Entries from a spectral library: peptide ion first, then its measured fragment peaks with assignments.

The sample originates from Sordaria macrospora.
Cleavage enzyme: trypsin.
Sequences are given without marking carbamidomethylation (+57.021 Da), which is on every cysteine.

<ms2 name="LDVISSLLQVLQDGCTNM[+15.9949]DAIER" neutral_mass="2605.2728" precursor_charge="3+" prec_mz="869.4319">
<x>179.958 185.164 200.138 201.123 229.118 230.962 242.150 270.144 300.191 301.784 304.161 328.186 341.218 357.173 417.242 441.274 488.283 597.317 603.307 628.360 710.408 741.445 750.356 841.501 864.391 901.425 965.436 970.577 1118.472 1119.513 1182.468 1183.485 1202.355 1233.498 1297.497 1361.549 1425.566 1538.635 1539.670</x>
<i>80 128 88 218 386 83 205 89 145 207 269 670 151 114 202 156 252 201 137 151 223 110 184 145 186 153 658 128 205 158 296 201 139 308 1000 151 551 201 207</i>
<annotation>"" "" "" "a2" "b2" "" "internal-LQ" "" "a3" "" "y2" "b3" "internal-LQV" "internal-LQD" "y3" "b4" "y4" "b6-H2O" "y5" "" "b7-H2O" "" "y6" "b8" "y7" "" "y8" "" "" "" "y10" "" "" "" "y11" "" "y12" "y13" ""</annotation>
</ms2>
How sure: near certain